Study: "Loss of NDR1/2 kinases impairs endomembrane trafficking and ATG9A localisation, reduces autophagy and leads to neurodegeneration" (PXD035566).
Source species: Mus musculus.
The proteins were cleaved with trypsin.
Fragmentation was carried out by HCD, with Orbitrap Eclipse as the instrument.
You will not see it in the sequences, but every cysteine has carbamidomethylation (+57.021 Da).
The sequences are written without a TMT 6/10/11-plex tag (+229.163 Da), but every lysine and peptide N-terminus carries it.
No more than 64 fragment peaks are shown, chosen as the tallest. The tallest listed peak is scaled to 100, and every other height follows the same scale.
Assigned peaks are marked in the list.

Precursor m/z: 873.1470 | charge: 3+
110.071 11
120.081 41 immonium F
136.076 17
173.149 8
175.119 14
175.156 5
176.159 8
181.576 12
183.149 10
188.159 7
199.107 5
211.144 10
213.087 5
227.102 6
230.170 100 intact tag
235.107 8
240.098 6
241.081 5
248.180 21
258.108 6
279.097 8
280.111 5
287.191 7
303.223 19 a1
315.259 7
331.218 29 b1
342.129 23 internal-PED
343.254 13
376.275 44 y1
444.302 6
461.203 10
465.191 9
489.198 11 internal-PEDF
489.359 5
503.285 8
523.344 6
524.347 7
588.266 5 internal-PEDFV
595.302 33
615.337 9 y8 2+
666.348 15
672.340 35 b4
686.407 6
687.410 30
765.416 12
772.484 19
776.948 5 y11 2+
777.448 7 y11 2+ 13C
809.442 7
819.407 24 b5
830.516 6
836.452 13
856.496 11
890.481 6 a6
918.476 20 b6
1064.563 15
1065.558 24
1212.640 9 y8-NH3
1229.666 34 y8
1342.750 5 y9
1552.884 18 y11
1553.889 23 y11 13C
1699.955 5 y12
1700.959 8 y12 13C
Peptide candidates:
1) TPEDFVFPLLPNEELRDK	90%
Calculated monoisotopic mass: 2616.4205 Da
Error: -0.5 ppm
Share of listed intensity explained: 52%
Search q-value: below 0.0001
From protein: E3 ubiquitin-protein ligase ARIH2 (Arih2, Q9Z1K6)
Residues: 191-208
Observed mass: 2616.419 Da